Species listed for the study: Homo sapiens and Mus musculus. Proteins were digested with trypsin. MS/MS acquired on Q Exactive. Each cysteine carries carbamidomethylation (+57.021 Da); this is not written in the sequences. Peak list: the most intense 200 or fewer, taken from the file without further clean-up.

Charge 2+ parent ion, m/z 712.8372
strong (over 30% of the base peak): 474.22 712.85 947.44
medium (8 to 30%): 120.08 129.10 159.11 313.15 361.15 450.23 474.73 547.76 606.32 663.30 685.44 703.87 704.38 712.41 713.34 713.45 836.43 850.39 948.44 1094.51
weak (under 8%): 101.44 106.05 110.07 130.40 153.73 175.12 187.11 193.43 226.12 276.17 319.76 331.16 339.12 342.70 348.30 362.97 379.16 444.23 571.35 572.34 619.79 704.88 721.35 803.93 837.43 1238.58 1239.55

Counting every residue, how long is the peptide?
13 residues long.

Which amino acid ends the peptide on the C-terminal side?
Arginine, symbol R.

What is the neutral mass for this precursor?
1423.660 Da, from (m/z − 1.00728) × 2.

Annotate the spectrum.
120.08 (immonium F); 159.11 (a2); 175.12 (y1); 187.11 (b2); 226.12 (b3-H2O); 313.15 (b4-H2O); 331.16 (b4); 379.16 (int SGSF); 474.22 (y8^2+); 474.73 (y8^2+ M+1); 547.76 (y9^2+); 606.32 (y5); 619.79 (y11^2+); 663.30 (y12^2+); 721.35 (y6); 850.39 (y7); 947.44 (y8); 1094.51 (y9); 1238.58 (y11)

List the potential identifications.
* VSGSFPEDSSKER, probability 0.99